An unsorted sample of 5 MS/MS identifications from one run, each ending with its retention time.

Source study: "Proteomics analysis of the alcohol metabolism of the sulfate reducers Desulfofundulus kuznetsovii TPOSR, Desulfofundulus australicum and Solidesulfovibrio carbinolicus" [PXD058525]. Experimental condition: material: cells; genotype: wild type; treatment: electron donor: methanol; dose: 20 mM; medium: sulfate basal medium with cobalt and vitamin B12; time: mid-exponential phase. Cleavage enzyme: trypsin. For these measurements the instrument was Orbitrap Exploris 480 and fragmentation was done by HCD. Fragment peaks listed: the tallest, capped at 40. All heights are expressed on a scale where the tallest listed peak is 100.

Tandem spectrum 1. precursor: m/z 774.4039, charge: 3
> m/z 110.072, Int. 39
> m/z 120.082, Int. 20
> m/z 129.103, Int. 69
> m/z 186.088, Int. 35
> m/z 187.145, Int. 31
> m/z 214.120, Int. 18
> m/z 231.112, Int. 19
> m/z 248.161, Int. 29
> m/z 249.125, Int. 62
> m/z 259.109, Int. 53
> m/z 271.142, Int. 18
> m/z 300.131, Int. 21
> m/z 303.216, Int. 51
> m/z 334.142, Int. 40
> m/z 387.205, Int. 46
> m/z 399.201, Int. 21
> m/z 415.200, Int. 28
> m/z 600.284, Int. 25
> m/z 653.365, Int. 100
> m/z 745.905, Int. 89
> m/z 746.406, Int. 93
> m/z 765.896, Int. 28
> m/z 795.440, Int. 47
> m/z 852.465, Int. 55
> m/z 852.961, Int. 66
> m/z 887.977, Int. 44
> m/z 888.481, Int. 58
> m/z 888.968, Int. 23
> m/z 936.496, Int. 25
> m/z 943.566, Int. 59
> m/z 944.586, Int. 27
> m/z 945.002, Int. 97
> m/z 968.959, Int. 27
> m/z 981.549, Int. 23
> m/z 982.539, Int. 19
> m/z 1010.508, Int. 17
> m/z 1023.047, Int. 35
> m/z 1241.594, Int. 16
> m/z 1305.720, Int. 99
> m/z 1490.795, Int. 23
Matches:
1. EFGVNANVGQPQVAYRETITK [0.99]
Peak identities: Imm-F at 120.082 | y1-H2O at 129.103 | internal NA at 186.088 | internal VN at 214.120 | y2 at 248.161 | a2 at 249.125 | b2-H2O at 259.109 | internal GVN at 271.142 | internal NAN at 300.131 | b3 at 334.142 | internal VNAN at 399.201 | b4-H2O at 415.200 | b6-H2O at 600.284 | y11 2+ at 653.365 | y13 2+ at 745.905 | y13 2+ isotope at 746.406 | y14 2+ at 795.440 | y15 2+ at 852.465 | y15 2+ isotope at 852.961 | y16 2+ at 887.977 | y16 2+ isotope at 888.481 | y17-NH3 2+ at 936.496 | y17 2+ at 945.002 | y8 at 981.549 | y19 2+ at 1023.047 | b12 at 1241.594 | y11 at 1305.720 | y13 at 1490.795
Retention time: 26.3 min

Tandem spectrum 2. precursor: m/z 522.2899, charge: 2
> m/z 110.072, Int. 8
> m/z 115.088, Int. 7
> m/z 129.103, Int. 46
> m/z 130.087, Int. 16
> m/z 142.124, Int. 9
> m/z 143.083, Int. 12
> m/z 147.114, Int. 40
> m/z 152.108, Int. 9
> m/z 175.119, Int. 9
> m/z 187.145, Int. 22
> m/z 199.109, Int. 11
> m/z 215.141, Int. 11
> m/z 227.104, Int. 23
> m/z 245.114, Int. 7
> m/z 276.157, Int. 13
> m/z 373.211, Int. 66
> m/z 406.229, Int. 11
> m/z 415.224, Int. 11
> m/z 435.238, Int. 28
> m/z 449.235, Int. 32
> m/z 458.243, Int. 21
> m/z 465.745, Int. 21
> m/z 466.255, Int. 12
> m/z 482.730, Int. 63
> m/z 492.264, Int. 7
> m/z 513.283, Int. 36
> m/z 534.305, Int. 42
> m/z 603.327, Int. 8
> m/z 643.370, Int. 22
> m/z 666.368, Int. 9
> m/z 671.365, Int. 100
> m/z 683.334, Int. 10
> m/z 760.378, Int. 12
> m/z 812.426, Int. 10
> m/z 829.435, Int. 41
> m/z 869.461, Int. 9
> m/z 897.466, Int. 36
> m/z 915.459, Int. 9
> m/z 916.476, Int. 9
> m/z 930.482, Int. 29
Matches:
1. LTYRHPEK [0.99]
Peak identities: Imm-H at 110.072 | y1-H2O at 129.103 | y1-NH3 at 130.087 | y1 at 147.114 | a2 at 187.145 | internal PE-CO at 199.109 | b2 at 215.141 | internal PE at 227.104 | y2 at 276.157 | y3 at 373.211 | y6 2+ at 415.224 | b7 2+ at 449.235 | y7 2+ at 465.745 | y4-H2O at 492.264 | prec-H2O 2+ at 513.283 | b4 at 534.305 | a5 at 643.370 | y5 at 666.368 | b5 at 671.365 | y6 at 829.435 | b7 at 897.466 | y7 at 930.482
Retention time: 8.1 min

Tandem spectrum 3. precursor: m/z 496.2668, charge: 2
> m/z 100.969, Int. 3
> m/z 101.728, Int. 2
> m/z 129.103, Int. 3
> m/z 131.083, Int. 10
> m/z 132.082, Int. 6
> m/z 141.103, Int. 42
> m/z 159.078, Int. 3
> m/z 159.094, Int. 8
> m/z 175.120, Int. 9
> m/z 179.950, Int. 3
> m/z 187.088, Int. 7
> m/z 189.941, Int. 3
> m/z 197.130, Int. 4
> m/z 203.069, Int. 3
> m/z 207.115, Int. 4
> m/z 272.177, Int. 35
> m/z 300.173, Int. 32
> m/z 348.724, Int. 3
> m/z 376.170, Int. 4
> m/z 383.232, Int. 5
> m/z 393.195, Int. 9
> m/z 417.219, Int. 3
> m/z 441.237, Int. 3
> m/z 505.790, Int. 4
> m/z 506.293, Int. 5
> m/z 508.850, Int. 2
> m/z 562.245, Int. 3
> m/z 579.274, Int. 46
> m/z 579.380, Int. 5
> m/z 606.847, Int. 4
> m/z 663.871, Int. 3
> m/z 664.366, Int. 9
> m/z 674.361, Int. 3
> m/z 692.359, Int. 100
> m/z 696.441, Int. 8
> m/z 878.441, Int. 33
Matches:
1. IWIWSMR [0.99]
Peak identities: Imm-W at 159.094 | y1 at 175.120 | a2 at 272.177 | b2 at 300.173 | y3-NH3 at 376.170 | y3 at 393.195 | y4-NH3 at 562.245 | y4 at 579.274 | y5 at 692.359 | y6 at 878.441
Retention time: 40.0 min

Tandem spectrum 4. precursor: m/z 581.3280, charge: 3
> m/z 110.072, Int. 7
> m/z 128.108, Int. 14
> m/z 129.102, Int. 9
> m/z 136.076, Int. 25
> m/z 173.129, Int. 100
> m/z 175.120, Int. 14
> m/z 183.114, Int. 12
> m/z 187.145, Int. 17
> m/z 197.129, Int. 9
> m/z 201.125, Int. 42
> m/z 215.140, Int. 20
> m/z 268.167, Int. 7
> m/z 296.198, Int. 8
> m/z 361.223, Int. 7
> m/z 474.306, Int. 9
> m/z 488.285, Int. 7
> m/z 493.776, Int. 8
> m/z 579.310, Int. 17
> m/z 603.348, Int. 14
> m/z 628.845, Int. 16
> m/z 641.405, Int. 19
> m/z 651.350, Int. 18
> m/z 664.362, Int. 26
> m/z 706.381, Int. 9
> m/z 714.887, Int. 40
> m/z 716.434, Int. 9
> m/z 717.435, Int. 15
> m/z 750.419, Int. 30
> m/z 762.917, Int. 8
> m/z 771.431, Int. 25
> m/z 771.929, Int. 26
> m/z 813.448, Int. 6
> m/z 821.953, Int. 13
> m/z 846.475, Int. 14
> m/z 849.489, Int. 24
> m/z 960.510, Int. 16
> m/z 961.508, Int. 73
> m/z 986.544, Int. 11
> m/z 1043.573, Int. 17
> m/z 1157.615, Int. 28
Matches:
1. VTLTAVNGHVVYELAR [0.99]
Peak identities: Imm-H at 110.072 | Imm-Y at 136.076 | a2 at 173.129 | y1 at 175.120 | b2-H2O at 183.114 | internal TL-CO at 187.145 | internal TL-H2O at 197.129 | b2 at 201.125 | internal TL at 215.140 | b3-H2O at 296.198 | y4 at 488.285 | y8 2+ at 493.776 | y10 2+ at 579.310 | y11 2+ at 628.845 | y5 at 651.350 | y12 2+ at 664.362 | y13-NH3 2+ at 706.381 | y13 2+ at 714.887 | y6 at 750.419 | y14-NH3 2+ at 762.917 | y14 2+ at 771.431 | y14 2+ isotope at 771.929 | y15-NH3 2+ at 813.448 | y15 2+ at 821.953 | y7 at 849.489 | y8 at 986.544 | y9 at 1043.573 | y10 at 1157.615
Likely interfering peptide: SIDELELSVR [z=2] - y3 at 361.223 | y4 at 474.306 | y5 at 603.348 | y6 at 716.434 | y8 at 960.510
Retention time: 28.8 min

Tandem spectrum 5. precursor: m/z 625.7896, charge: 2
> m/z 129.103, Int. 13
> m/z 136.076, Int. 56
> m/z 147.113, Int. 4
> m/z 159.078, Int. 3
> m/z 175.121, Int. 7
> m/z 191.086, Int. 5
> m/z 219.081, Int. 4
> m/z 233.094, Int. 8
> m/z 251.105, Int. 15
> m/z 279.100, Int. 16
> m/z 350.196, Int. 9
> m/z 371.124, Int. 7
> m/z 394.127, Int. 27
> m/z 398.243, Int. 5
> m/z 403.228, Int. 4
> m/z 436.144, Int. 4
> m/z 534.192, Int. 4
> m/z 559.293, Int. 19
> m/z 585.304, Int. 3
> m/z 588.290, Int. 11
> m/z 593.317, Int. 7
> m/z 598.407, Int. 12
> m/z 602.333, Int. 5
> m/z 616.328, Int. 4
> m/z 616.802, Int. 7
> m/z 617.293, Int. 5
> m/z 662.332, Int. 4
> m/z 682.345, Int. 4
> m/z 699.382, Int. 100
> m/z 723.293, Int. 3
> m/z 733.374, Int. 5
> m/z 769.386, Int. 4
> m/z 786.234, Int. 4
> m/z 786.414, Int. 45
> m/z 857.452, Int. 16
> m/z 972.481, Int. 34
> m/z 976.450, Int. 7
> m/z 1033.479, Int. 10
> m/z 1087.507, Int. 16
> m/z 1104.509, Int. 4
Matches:
1. YDDASPAQVER [0.99]
Peak identities: Imm-Y at 136.076 | internal AS at 159.078 | y1 at 175.121 | a2 at 251.105 | b2 at 279.100 | y6 2+ at 350.196 | b3 at 394.127 | y3 at 403.228 | b5-H2O at 534.192 | y5-NH3 at 585.304 | y5 at 602.333 | y6 at 699.382 | y7-NH3 at 769.386 | y7 at 786.414 | y8 at 857.452 | y9 at 972.481 | y10 at 1087.507
Retention time: 13.8 min